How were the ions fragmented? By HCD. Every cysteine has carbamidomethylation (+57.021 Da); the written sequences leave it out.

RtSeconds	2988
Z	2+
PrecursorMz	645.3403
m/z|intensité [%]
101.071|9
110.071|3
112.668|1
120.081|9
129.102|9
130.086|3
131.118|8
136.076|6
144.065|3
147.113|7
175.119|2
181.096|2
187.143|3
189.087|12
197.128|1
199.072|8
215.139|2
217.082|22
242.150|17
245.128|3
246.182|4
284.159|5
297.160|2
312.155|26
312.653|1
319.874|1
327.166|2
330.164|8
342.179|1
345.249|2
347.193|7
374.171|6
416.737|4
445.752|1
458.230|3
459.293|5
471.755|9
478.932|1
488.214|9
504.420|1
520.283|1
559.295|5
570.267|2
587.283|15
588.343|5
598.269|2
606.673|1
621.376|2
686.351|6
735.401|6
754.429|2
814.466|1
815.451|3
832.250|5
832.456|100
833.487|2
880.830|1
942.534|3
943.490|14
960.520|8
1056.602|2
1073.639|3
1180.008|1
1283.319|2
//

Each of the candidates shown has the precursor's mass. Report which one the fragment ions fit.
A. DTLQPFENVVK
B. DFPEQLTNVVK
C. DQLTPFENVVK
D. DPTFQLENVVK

A: DTLQPFENVVK. The counts of b and y ions that match are 12 for A, 4 for B, 9 for C and 5 for D.

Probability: 99%
Matched peaks:
* 147.11 = y1
* 246.18 = y2
* 345.25 = y3
* 459.29 = y4
* 588.34 = y5
* 735.40 = y6
* 832.46 = y7
* 416.74 = y7++
* 960.52 = y8
* 217.08 = b2
* 330.16 = b3
* 458.23 = b4
* 129.10 = y1-H2O
* 130.09 = y1-NH3
* 943.49 = y8-NH3
* 471.76 = y8-H2O++
* 199.07 = b2-H2O
* 312.16 = b3-H2O
* 189.09 = a2
* 187.14 = internal TL-CO
* 197.13 = internal TL-H2O
* 215.14 = internal TL
* 242.15 = internal LQ
* 245.13 = internal PF
* 374.17 = internal PFE
* 488.21 = internal PFEN
* 587.28 = internal PFENV
* 686.35 = internal PFENVV
* 101.07 = Imm-Q
* 120.08 = Imm-F